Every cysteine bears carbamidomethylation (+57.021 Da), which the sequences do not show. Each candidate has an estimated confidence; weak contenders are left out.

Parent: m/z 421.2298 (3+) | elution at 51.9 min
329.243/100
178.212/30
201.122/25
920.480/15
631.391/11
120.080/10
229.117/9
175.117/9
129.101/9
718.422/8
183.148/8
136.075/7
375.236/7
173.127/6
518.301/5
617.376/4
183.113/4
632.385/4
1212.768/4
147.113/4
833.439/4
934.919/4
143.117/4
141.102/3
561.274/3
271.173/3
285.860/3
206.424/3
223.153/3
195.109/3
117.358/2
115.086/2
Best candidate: LDLSDTK[GG]SIR
Confidence: confident
Mods: a diglycine remnant of ubiquitin on K7
Theoretical neutral mass: 1260.6674 Da
Error: +0.2 ppm
Share of listed intensity explained: 27%
Bond coverage: 7 of 9
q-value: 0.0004
Precursor neutral mass: 1260.668 Da
Peak identities: [(175.12, "y_1"), (201.12, "a_2"), (229.12, "b_2"), (271.17, "y_2-NH3"), (375.24, "y_3"), (617.38, "y_4"), (718.42, "y_5"), (833.44, "y_6"), (920.48, "y_7")]

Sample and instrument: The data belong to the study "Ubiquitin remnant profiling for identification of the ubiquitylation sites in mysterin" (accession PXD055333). Taxon: Homo sapiens. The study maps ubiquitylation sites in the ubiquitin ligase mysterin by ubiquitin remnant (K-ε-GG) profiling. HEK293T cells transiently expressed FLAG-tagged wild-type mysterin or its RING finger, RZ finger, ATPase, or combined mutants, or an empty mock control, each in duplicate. Conditions of this sample: strain: HEK293T; material: cells; genotype: mysterin RING finger mutant (H4014N) overexpression; extract: K-ε-GG ubiquitin remnant peptide enrichment. Cleaved with trypsin. Recorded with HCD fragmentation (instrument: Orbitrap Fusion Lumos).